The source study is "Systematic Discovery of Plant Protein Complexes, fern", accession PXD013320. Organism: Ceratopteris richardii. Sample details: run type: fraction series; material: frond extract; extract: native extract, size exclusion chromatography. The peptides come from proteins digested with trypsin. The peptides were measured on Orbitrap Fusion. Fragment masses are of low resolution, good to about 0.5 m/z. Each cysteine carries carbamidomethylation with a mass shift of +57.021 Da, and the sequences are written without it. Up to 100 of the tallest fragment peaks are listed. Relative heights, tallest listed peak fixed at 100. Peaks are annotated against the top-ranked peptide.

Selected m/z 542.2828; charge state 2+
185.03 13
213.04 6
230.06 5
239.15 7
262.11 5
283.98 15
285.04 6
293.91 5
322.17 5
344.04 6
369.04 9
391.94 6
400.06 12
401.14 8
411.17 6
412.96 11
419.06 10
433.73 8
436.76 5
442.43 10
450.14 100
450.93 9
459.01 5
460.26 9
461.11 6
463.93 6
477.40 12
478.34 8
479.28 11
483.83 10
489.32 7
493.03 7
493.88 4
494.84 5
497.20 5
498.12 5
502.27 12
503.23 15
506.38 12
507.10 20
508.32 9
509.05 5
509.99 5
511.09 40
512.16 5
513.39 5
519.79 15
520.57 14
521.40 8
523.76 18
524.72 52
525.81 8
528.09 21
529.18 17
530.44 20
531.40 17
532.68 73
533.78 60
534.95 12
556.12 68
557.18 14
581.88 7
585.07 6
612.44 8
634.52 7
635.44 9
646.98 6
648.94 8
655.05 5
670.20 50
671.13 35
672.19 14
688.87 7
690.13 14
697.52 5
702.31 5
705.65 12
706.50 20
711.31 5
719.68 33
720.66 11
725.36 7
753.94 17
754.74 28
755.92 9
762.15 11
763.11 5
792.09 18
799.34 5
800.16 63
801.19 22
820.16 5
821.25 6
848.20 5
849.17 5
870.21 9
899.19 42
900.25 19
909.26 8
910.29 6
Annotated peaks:
y2	322.17
y3	459.01
y4	556.12
y5	671.13
y6	800.16
y7	899.19
y7(2+)	450.14
b2	185.03
b3	283.98
b5	528.09
b7	762.15
b8	909.26
y4+i	557.18
y5+i	672.19
b7+i	763.11
y6+i	801.19
y7+i	900.25
b8+i	910.29
Peptide call: ALVEDPHFR 99%
Mods: none | Calculated mass: 1082.5509 Da | Error: +0.1 ppm | Share of listed intensity explained: 32% | Backbone bonds with an ion: 7 of 8 | Protein: L-ascorbate peroxidase (KP509_32G016300, A0A8T2QRY4) | Location: 209-217 | Protein's organism: Ceratopteris richardii | Measured neutral mass: 1082.551 Da